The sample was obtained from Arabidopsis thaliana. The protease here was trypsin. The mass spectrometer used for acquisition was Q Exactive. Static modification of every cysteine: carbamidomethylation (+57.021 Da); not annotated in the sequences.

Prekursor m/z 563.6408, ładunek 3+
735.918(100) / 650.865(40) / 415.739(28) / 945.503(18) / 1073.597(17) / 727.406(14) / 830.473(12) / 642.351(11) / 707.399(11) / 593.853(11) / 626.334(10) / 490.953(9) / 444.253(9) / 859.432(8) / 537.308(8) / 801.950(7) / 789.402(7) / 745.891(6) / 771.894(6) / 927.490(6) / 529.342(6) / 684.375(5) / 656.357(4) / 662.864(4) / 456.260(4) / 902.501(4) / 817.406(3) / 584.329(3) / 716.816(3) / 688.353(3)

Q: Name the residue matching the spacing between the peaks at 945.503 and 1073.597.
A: A gap of 128.094 fits lysine (K), residue mass 128.095.

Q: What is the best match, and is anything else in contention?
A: SMGINLKDARVEVEK
How sure: 99%
Other candidates: none in contention

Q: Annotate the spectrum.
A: y7 830.473, y7^2 415.739, y8 945.503, y9 1073.597, y9^2 537.308, y10^2 593.853, y11^2 650.865, y12^2 707.399, y13^2 735.918, b8 859.432, b14^2 771.894, y8-H2O 927.490, y11-NH3^2 642.351, y13-NH3^2 727.406, b11-H2O^2 584.329, internal ARVE 456.260

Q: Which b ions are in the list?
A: b8 and b14.

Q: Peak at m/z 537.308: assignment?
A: The annotation at m/z 537.308 is y9^2, which stands for the last 9 residues (KDARVEVEK), charge 2+.

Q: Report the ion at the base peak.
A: The ion y13^2 gives the peak at m/z 735.918; it corresponds to the last 13 residues (GINLKDARVEVEK), charge 2+.